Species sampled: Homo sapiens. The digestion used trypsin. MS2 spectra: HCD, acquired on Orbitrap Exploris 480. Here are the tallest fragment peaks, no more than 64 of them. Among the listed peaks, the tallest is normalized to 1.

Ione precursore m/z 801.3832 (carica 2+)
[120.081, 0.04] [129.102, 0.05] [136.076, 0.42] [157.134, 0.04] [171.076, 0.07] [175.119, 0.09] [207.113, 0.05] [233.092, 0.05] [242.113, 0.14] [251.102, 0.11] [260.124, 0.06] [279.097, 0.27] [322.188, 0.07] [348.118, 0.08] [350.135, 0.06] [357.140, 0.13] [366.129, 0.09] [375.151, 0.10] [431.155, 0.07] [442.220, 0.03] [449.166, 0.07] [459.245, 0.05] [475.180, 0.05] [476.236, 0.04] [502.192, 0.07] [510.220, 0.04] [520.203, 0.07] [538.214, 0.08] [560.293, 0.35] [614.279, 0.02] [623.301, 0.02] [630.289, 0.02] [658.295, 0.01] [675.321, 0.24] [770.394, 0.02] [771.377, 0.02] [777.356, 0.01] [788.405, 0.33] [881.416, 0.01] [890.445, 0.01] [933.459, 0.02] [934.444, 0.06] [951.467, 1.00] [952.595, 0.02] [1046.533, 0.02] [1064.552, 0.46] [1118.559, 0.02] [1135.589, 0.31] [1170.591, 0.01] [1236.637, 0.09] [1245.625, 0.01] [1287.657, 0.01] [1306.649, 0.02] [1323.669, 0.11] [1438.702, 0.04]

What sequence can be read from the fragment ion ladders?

The precursor has m/z 801.3832 and charge 2+, which gives a neutral mass of 1600.752 Da.

y series | from C-terminus | start H2O + H+ (19.018):
y1 175.119: +156.101 = R
y2 322.188: +147.069 = F
y3 459.245: +137.057 = H
y4 560.293: +101.048 = T
y5 675.321: +115.028 = D
y6 788.405: +113.084 = L/I
y7 951.467: +163.062 = Y
y8 1064.552: +113.085 = L/I
y9 1135.589: +71.037 = A
y10 1236.637: +101.048 = T
y11 1323.669: +87.032 = S
y12 1438.702: +115.033 = D
The whole peptide (MH+) lies 163.06 above the last y ion, matching Y

Take a proton (1.007) as the start and read the b series from the N-terminus:
b2 279.097: +278.090 = possibly D + Y, or F + M, or M + M(+15.99)
b3 366.129: +87.032 = S
b5 538.214: +172.085 = possibly A + T

YDSTAIYLDTHFR, calculated mass 1600.752 Da, is the peptide that was matched. The masses do not tell L from I, so that choice is not read from the ladders.

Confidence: 0.99
Assignments: 120.08 = immonium F; 136.08 = immonium Y; 175.12 = y1+; 242.11 = int(STA-H2O); 251.10 = a2+; 260.12 = int(STA); 279.10 = b2+; 322.19 = y2+; 348.12 = b3-H2O+; 366.13 = b3+; 375.15 = int(DSTA); 442.22 = y3-NH3+; 449.17 = b4-H2O+; 459.25 = y3+; 476.24 = y7++; 510.22 = a5+; 520.20 = b5-H2O+; 538.21 = b5+; 560.29 = y4+; 658.30 = y5-NH3+; 675.32 = y5+; 770.39 = y6-H2O+; 771.38 = y6-NH3+; 788.41 = y6+; 933.46 = y7-H2O+; 934.44 = y7-NH3+; 951.47 = y7+; 1046.53 = y8-H2O+; 1064.55 = y8+; 1118.56 = y9-NH3+; 1135.59 = y9+; 1236.64 = y10+; 1306.65 = y11-NH3+; 1323.67 = y11+; 1438.70 = y12+